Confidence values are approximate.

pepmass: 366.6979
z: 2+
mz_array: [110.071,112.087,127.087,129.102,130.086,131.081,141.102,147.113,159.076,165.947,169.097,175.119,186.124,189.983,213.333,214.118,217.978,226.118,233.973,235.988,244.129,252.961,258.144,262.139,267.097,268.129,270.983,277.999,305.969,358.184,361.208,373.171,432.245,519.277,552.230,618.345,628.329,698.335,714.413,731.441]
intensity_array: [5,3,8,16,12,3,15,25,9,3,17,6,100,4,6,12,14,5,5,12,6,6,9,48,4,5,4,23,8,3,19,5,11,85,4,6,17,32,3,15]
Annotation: 186.124 (a(2)) | 519.277 (y(5)) | 262.139 (y(2)) | 147.113 (y(1)) | 361.208 (y(3)) | 129.102 (y(1)-H2O) | 130.086 (y(1)-NH3) | 214.118 (b(2)) | 432.245 (y(4)) | 159.076 (internal SA) | 258.144 (internal VSA) | 618.345 (y(6)) | 244.129 (y(2)-H2O) | 373.171 (internal SAVD) | 131.081 (internal SA-CO) | 358.184 (prec-NH3++)
Call: NVSAVDK
Assignment confidence: 99%
Intensity explained: 62% | Backbone bonds with an ion: 6 of 6 | Protein: Heat shock cognate 71 kDa protein (HSPA8, P11142) | Protein positions: 487-493 | Protein's organism: Homo sapiens | Cleavage: one end was not made by the enzyme | Residues whose order the peaks leave open: none

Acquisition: The specimen is from Homo sapiens. Sample conditions: strain: U2OS; material: cell lysate pull-down (bound fraction); extract: nanotrap immunoprecipitation. Proteins were digested with trypsin. Spectrometer: Q Exactive HF. Peaks come from MaxQuant's processed lists, in which most multiply charged fragments are given as 1+.